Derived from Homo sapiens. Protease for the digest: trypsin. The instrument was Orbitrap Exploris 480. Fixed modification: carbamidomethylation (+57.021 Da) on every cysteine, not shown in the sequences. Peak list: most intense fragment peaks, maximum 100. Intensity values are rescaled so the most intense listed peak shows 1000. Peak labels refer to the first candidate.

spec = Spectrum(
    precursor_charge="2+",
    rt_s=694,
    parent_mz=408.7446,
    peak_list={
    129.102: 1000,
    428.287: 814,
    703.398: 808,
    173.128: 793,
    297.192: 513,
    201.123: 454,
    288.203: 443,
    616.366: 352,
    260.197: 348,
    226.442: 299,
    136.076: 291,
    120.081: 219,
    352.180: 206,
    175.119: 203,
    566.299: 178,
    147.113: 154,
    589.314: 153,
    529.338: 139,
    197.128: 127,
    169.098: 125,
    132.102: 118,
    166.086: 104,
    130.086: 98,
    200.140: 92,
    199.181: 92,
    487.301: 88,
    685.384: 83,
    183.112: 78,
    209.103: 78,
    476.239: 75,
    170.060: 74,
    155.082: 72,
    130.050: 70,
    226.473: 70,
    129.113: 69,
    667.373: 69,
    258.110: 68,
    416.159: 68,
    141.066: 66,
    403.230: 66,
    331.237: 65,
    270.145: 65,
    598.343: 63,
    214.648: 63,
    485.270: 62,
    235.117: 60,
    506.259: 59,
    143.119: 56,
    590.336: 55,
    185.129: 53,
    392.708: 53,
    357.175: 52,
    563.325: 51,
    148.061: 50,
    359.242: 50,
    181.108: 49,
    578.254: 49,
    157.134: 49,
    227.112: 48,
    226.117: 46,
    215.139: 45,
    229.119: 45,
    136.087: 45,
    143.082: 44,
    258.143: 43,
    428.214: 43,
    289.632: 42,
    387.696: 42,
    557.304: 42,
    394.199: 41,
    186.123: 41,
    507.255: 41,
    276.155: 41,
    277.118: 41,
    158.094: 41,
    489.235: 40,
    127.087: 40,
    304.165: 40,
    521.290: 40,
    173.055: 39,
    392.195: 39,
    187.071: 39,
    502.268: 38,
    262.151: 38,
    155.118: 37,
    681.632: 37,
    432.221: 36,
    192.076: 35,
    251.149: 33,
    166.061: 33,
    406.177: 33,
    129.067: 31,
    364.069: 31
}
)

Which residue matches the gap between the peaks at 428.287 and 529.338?
gap=101.051; residue=threonine (T); residue mass=101.048

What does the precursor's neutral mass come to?
First m/z − 1.00728, then × 2: 815.475 Da.

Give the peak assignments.
y4 428.287
y7 703.398
a2 173.128
internal PAK 297.192
b2 201.123
y6 616.366
y2 260.197
y5 529.338
y1 132.102
b7 685.384
b2-H2O 183.112
b7-H2O 667.373
y3 331.237
b3-H2O 270.145
y4(2+) 214.648
internal STPA 357.175

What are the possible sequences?
1) ISSTPAKL (very strong, 99%)

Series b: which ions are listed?
b2 and b7.